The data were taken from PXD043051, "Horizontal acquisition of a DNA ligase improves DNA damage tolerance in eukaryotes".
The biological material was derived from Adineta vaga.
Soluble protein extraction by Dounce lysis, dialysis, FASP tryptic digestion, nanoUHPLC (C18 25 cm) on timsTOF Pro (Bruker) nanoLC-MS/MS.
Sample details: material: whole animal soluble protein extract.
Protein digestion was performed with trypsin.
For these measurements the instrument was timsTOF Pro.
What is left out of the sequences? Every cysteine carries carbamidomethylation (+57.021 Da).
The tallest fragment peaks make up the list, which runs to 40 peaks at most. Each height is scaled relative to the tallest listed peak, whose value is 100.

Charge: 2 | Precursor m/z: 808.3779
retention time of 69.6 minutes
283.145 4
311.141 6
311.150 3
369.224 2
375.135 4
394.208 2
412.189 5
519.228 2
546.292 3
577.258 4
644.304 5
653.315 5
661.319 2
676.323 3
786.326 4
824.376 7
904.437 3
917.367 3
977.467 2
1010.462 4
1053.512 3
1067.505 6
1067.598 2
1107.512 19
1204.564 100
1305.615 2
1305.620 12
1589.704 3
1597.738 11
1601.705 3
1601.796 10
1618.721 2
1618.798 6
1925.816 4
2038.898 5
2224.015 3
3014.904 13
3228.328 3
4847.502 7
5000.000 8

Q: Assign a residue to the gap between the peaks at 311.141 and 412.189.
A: The two peaks differ by 101.048; this matches threonine (T), residue mass 101.048.

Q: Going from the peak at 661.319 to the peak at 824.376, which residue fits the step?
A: Difference 163.057, in line with tyrosine (Y) (residue mass 163.063).

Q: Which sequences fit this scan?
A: FYTPPWYDEELR
Probability correct: 99%

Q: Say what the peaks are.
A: 1204.56 (y9) | 1107.51 (y8) | 824.38 (y6) | 311.14 (b2) | 644.30 (y10-H2O++) | 653.32 (y10++) | 412.19 (b3) | 1010.46 (y7) | 283.15 (a2) | 546.29 (y4) | 1305.62 (y10) | 661.32 (y5)